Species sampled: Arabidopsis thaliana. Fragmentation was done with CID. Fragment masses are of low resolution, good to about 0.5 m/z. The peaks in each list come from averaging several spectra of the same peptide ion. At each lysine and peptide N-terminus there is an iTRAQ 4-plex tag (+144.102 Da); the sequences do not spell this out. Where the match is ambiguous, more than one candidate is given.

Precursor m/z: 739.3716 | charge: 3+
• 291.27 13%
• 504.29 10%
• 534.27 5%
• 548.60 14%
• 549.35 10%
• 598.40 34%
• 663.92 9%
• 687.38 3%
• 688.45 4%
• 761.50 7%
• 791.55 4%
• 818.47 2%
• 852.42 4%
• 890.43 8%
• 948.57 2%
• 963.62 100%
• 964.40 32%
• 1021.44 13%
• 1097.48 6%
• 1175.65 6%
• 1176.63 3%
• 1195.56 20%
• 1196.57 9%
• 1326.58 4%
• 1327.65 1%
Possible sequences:
* LMEYGNMLVMEQENVK (confidence 90%)
Modifications: only the fixed ones
Calculated monoisotopic mass: 2215.0931 Da
Explained intensity: 76%
Cleavages seen: 7 of 15
Protein match: Ribulose bisphosphate carboxylase/oxygenase activase, chloroplastic (RCA, P10896)
Protein's organism: Arabidopsis thaliana
Peak assignments:
| m/z | ion |
|---|---|
| 963.62 | b15++ |
| 598.40 | b9++ |
| 1195.56 | b9 |
| 548.60 | b8++ |
| 291.27 | y1 |
| 1021.44 | y7 |
| 504.29 | y3 |
| 1196.57 | b9 13C |
| 663.92 | b10++ |
| 890.43 | y6 |
| 761.50 | y5 |
| 852.42 | b6 |
| 1326.58 | b10 |
| 1327.65 | b10 13C |